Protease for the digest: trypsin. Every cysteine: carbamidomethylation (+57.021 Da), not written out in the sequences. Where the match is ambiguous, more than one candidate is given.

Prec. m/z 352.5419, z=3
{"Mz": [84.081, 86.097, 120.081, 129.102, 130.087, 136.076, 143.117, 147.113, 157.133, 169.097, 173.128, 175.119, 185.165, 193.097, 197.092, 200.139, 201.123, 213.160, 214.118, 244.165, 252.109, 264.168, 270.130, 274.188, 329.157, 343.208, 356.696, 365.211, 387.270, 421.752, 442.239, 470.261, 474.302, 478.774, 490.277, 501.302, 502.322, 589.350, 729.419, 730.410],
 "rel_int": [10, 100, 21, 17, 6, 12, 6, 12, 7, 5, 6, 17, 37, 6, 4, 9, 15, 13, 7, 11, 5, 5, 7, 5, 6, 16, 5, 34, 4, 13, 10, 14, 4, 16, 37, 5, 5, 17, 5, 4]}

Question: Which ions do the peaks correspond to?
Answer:
y1	175.12
y6	729.42
y6^2+	365.21
y7^2+	421.75
y8^2+	478.77
b2	214.12
y6-NH3^2+	356.70
y8-NH3^2+	470.26
b2-NH3	197.09
imm L/I	86.10
imm F	120.08

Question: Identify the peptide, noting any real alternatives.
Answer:
1. VNLPFGRPR (98%)